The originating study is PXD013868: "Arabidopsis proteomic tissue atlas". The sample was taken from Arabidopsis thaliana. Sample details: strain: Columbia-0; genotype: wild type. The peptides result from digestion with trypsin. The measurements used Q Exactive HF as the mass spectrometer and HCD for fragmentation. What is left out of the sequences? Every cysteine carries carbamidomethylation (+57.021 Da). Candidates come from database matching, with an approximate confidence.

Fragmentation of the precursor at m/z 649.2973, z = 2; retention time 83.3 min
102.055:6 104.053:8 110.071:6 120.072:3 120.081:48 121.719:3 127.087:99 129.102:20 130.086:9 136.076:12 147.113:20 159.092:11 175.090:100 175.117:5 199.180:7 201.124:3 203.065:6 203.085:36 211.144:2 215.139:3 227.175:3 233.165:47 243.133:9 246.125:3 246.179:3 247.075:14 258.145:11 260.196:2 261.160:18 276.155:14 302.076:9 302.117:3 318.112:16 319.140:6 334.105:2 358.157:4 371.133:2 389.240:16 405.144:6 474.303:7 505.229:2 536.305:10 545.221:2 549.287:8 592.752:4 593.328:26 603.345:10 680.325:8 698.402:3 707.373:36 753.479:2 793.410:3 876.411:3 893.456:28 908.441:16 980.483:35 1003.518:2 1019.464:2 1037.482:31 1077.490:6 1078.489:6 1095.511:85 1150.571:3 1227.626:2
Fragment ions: 147.113 = y1 +K, 276.155 = y2 +E, 389.240 = y3 +L, 536.305 = y4 +F, 593.328 = y5 +G, 707.373 = y6 +N, 893.456 = y7 +W, 980.483 = y8 +S, 1095.511 = y9 +D, 203.085 = b2 +AM, 318.112 = b3 +D, 405.144 = b4 +S, 129.102 = y1-H2O, 130.086 = y1-NH3, 258.145 = y2-H2O, 1077.490 = y9-H2O, 1078.489 = y9-NH3, 175.090 = a2, 203.065 = int(DS), 215.139 = int(LE-CO), 233.165 = int(FL-CO), 243.133 = int(LE), 247.075 = int(MD), 261.160 = int(FL), 319.140 = int(NGF), 334.105 = int(MDS), 102.055 = imm(E), 104.053 = imm(M), 120.081 = imm(F), 159.092 = imm(W)
Peptide call: AMDSWNGFLEK
How sure: 0.99
PTMs: none; Molecular formula: C58H84N14O18S; Calculated monoisotopic mass: 1296.5809 Da; Share of listed intensity explained: 70%; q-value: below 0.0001; Precursor neutral mass: 1296.580 Da; Order taken from the database: A1-M2